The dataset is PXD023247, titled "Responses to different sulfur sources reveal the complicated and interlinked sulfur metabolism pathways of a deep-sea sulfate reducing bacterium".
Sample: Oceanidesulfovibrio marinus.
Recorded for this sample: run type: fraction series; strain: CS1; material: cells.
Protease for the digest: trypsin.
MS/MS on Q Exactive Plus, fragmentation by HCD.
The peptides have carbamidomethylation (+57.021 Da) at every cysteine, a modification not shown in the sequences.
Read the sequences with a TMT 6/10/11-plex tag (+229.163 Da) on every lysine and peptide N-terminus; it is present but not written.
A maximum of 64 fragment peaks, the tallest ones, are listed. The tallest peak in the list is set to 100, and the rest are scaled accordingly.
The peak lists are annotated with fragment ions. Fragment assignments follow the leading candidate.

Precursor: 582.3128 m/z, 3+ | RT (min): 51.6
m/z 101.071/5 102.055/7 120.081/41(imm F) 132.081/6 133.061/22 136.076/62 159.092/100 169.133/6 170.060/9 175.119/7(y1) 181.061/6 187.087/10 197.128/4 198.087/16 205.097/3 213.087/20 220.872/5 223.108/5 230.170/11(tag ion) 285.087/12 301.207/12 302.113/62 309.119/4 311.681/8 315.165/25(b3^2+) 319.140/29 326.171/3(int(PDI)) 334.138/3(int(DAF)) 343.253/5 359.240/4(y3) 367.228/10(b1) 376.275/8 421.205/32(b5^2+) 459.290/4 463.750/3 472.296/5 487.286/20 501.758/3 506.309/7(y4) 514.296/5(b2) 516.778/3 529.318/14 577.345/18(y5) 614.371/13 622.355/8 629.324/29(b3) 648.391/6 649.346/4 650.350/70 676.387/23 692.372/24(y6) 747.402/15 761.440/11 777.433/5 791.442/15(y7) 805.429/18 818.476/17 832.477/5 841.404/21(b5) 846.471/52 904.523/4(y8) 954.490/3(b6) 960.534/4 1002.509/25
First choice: HFDPDIVDAFLAR
Reliability: high
Mods: only the fixed ones
Precursor mass error: +1.1 ppm
Explained intensity: 26%
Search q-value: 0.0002
Neutral mass: 1743.917 Da
Order not fixed by the main ion series: P4-D5, L11-A12